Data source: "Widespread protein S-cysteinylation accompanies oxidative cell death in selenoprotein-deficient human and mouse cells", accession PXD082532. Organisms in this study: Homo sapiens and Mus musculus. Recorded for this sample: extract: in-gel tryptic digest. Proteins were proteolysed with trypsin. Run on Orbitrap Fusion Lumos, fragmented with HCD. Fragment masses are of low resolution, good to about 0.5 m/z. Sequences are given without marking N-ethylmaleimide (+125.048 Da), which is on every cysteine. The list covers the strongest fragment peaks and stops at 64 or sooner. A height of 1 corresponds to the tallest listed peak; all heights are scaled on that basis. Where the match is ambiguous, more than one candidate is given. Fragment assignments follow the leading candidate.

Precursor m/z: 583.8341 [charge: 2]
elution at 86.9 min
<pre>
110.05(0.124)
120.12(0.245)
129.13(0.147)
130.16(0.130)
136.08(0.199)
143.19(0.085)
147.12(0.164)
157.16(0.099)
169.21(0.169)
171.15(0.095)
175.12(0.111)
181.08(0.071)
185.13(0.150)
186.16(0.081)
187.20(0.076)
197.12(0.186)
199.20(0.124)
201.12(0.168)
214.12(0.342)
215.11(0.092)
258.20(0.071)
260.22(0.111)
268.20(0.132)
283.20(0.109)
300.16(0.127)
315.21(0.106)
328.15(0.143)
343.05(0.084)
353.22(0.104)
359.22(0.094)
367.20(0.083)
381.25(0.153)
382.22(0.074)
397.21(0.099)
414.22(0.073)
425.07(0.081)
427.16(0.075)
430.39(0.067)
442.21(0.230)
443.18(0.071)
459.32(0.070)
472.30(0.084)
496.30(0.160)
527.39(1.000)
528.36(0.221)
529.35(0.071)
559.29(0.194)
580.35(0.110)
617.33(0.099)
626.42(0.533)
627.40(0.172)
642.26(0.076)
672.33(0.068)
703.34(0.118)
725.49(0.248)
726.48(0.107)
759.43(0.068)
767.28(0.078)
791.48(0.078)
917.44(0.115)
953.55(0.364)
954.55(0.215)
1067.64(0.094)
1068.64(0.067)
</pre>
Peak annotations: 147.12 = y1; 260.22 = y2; 430.39 = y4; 527.39 = y5; 626.42 = y6; 725.49 = y7; 953.55 = y8; 1067.64 = y9; 214.12 = b2; 442.21 = b3; 129.13 = y1-H2O; 197.12 = b2-NH3; 425.07 = b3-NH3; 414.22 = a3; 443.18 = b3 iso1; 528.36 = y5 iso1; 627.40 = y6 iso1; 726.48 = y7 iso1; 954.55 = y8 iso1; 1068.64 = y9 iso1
Top candidate: VNCVVPGIIK
ID confidence: 99%
Monoisotopic mass: 1165.6529 Da
Explained intensity: 48%
Bonds covered: 8 of 9
Protein match: Dehydrogenase/reductase SDR family member 2, mitochondrial (DHRS2, Q13268)
Location: 210-219